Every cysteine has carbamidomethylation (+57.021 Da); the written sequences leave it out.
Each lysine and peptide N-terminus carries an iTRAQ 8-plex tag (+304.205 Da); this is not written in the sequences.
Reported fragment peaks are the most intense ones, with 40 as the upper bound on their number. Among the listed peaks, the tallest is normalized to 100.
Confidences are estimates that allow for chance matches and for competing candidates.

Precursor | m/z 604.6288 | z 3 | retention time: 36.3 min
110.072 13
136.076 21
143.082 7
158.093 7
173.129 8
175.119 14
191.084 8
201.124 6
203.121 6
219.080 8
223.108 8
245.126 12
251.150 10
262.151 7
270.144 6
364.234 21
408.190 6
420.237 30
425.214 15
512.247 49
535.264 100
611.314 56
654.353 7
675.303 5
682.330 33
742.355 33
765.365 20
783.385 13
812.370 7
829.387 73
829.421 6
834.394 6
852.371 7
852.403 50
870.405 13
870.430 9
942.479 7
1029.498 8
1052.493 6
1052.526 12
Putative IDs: {"DDFTSLSMVSYSR": "99%"}
PTMs: only the fixed ones
Calculated mass: 1810.8714 Da
Precursor mass error: -3.8 ppm
Matched intensity: 84%
Backbone bonds with an ion: 12 of 12
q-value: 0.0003
Source protein: Vitamin D-binding protein (GC, A0ABI7XRM3)
Position in protein: 38-50
Species: Felis catus
Measured neutral mass: 1810.865 Da
Annotated peaks: 136.076 is imm. Y; 158.093 is y1-NH3; 173.129 is int. SL-CO; 175.119 is y1; 191.084 is int. SM-CO; 201.124 is int. SL; 219.080 is int. SM; 245.126 is y2-NH3; 262.151 is y2; 408.190 is y3-NH3; 420.237 is b1; 425.214 is y3; 512.247 is y4; 535.264 is b2; 611.314 is y5; 682.330 is b3; 742.355 is y6; 765.365 is b4-H2O; 783.385 is b4; 812.370 is y7-NH3; 829.387 is y7; 852.403 is b5-H2O; 870.405 is b5; 942.479 is y8; 1029.498 is y9; 1052.526 is b7-H2O

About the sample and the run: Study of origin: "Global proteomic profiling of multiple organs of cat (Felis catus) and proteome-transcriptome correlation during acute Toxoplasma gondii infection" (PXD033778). Sample source (organism): Felis catus. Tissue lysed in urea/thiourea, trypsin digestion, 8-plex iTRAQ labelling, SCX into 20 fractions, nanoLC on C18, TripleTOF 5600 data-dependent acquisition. The sample: time: 7 days post-infection. Digestion was done with trypsin. Mass spectrometer: TripleTOF 5600.